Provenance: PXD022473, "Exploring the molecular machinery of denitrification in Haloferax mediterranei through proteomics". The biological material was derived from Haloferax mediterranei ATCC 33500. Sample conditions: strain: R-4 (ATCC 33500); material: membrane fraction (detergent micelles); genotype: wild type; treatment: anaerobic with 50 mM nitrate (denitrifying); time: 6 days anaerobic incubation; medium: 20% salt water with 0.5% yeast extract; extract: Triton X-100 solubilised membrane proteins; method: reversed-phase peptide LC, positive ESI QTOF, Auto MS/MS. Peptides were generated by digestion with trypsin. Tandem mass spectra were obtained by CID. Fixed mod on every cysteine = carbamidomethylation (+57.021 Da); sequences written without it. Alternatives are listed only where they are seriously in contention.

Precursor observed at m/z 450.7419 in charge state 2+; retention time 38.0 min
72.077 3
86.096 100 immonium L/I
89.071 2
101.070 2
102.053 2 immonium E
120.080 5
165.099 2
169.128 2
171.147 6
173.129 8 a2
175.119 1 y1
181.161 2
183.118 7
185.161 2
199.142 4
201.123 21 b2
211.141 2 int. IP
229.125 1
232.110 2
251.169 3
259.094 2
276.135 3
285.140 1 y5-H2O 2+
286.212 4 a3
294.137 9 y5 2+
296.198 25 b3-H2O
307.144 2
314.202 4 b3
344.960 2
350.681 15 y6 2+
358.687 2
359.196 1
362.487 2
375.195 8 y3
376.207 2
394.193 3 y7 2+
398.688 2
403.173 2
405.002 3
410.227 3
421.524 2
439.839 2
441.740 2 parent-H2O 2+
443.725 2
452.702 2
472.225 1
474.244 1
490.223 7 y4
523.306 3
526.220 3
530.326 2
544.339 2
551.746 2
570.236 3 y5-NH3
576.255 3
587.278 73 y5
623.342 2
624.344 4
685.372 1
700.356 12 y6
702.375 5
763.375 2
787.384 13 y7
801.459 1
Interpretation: ISIPDAER
Confidence in the match: firm
Calculated mass: 899.4712 Da | Explained intensity: 75% | Source protein: Poly(3-hydroxyalkanoate) granule-associated 12 kDa protein (gap12, I3R9Z1) | Location: 76-83 | Neutral mass: 899.469 Da